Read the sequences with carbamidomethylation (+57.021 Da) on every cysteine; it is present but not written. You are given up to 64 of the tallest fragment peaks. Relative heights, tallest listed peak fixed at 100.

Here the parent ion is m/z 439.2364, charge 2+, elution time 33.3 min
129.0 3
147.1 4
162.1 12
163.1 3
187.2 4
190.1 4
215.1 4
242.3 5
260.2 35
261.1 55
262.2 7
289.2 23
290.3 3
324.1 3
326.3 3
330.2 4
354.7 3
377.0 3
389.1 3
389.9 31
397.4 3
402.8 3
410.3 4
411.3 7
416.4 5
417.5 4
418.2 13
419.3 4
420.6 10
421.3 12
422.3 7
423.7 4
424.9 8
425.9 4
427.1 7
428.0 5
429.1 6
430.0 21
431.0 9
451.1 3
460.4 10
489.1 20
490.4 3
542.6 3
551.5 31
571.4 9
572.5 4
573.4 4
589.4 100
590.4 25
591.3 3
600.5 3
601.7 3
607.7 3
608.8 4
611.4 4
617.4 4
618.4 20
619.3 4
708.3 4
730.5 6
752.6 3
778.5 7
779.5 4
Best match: [Delta:H(2)C(2)]-VYEAEIK
Match confidence: 80%
Measured neutral mass: 876.458 Da
Fragment matches: 589.4 -> y5 | 261.1 -> a2 | 260.2 -> y2 | 590.4 -> y5 13C | 289.2 -> b2 | 618.4 -> b5 | 489.1 -> b4 | 418.2 -> b3 | 460.4 -> y4 | 571.4 -> y5-H2O | 147.1 -> y1 | 419.3 -> b3 13C | 619.3 -> b5 13C | 572.5 -> y5-H2O 13C

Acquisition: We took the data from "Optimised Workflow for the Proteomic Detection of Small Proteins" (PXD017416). The biological material was derived from Bacillus subtilis subsp. subtilis str. 168. The sample: strain: 168 trp+; material: cells (intracellular proteins); extract: Lys-C digest; method: LTQ Orbitrap Elite, CID. The peptide ions were fragmented by CID. Low-resolution MS/MS; allow 0.5 m/z on fragment masses.